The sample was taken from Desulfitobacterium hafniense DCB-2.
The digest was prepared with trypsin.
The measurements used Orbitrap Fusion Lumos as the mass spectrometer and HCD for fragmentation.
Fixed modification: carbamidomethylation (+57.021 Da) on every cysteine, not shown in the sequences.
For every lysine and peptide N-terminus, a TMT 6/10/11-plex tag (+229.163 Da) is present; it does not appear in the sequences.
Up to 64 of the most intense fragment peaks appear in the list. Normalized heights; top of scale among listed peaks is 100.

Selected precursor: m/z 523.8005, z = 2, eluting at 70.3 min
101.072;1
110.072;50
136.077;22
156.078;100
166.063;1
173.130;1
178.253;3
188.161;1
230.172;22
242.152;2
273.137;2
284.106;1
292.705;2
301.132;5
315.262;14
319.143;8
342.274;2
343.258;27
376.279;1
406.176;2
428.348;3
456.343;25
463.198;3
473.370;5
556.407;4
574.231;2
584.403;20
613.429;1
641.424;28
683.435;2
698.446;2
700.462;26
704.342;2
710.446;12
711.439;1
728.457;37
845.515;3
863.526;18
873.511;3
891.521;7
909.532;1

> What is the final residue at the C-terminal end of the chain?
H (histidine).

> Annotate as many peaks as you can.
156.078 -> y1 +H, 319.143 -> y2 +Y, 406.176 -> y3 +S, 463.198 -> y4 +G, 704.342 -> y6 +LQ, 343.258 -> b1 +I, 456.343 -> b2 +L, 584.403 -> b3 +Q, 641.424 -> b4 +G, 728.457 -> b5 +S, 891.521 -> b6 +Y, 301.132 -> y2-H2O, 574.231 -> y5-NH3, 710.446 -> b5-H2O, 873.511 -> b6-H2O, 315.262 -> a1, 428.348 -> a2, 556.407 -> a3, 613.429 -> a4, 700.462 -> a5, 863.526 -> a6, 242.152 -> internal LQ, 101.072 -> immonium Q, 110.072 -> immonium H, 136.077 -> immonium Y, 230.172 -> cleaved tag

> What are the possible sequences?
1. ILQGSYH, 0.99

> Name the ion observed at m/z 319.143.
Peak at m/z 319.143, assigned y2: the last 2 residues (YH), charge 1+.

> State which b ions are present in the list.
b1, b2, b3, b4, b5 and b6.